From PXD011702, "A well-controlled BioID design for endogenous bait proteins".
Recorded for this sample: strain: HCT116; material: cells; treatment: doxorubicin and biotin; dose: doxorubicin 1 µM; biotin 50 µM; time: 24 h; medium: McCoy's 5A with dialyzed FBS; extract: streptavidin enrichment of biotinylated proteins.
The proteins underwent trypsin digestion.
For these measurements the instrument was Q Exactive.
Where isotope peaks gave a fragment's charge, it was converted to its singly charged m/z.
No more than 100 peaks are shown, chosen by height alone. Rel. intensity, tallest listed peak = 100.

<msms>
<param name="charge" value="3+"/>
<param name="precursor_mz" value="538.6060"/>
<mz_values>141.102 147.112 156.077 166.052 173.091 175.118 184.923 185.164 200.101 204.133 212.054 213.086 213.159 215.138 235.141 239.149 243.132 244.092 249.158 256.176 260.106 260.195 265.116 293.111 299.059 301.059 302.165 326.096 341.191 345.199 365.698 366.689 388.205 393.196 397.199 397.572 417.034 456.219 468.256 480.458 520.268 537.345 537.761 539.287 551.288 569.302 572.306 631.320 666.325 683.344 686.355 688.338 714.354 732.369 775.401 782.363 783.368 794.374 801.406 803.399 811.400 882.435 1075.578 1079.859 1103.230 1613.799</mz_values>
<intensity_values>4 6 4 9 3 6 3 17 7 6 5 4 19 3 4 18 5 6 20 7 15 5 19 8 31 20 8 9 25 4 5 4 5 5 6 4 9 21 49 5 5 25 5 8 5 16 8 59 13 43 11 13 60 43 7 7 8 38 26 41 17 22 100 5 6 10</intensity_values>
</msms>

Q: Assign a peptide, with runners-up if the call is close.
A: VRPDYTAQNLDHGK, 99%

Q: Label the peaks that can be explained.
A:
mz,ion
147.112,y(1)
173.091,int. TA
200.101,int. AQ
204.133,y(2)
213.086,int. PD
239.149,b(2)-17
256.176,b(2)
265.116,int. YT
341.191,y(3)
366.689,b(6)^2
393.196,b(7)-18^2
397.199,y(7)-18^2
456.219,y(4)
468.256,b(4)
551.288,y(5)-18
569.302,y(5)
631.320,b(5)
666.325,y(6)-17
683.344,y(6)
714.354,b(6)-18
732.369,b(6)
775.401,a(7)
794.374,y(7)-17
803.399,b(7)
811.400,y(7)
882.435,y(8)
1613.799,precursor

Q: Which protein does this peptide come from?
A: Small ribosomal subunit protein mS34 (MRPS34, P82930), residues 100 to 113.

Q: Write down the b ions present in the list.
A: b2, b4, b5, b6 and b7.

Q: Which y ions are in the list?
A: y1, y2, y3, y4, y5, y6, y7 and y8.

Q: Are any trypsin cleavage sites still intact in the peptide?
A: Count: 0.